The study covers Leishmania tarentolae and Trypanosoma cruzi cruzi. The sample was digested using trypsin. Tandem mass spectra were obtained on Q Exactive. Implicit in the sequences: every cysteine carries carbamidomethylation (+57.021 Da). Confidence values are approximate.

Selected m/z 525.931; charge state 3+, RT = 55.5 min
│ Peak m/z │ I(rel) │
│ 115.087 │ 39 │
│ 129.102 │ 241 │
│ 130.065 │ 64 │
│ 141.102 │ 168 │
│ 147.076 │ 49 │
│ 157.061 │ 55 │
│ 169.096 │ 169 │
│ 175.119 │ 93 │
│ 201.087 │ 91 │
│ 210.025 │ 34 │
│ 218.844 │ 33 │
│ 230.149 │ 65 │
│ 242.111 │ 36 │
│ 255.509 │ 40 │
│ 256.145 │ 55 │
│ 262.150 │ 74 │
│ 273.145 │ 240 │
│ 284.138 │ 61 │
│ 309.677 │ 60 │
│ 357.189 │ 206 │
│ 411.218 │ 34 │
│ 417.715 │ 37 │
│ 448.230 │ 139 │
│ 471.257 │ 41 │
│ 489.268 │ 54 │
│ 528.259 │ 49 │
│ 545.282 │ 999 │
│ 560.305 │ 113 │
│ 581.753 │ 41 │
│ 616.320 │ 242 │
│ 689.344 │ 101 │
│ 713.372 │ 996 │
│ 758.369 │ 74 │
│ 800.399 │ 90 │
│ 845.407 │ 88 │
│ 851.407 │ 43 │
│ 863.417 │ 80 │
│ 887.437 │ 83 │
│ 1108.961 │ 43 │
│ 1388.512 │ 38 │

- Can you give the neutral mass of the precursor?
  1574.771 Da, where the mass equals 3 times (m/z − 1.00728).

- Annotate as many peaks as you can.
  y1 +R	175.119
y2 +S	262.150
y3 +W	448.230
y4 +P	545.282
y4^2	273.145
y5 +A	616.320
y6 +P	713.372
y6^2	357.189
y7 +S	800.399
y8 +S	887.437
b2 +TK	230.149
b5 +TSA	489.268
b6 +A	560.305
b7 +E	689.344
b9 +SS	863.417
y4-NH3	528.259
b5-H2O	471.257
b8-H2O	758.369
b9-H2O	845.407
internal PA-CO	141.102
internal PA	169.096
internal AE	201.087
internal PW-CO	256.145
internal PW	284.138

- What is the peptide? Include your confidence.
  TKTSAAESSPAPWSR
Reliability: confident

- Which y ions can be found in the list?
  y1, y2, y3, y4, y5, y6, y7 and y8.

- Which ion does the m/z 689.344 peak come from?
  Assignment for m/z 689.344: b7, i.e. the first 7 residues (TKTSAAE), charge 1+.

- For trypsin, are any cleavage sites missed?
  1, on the C-terminal side of K2.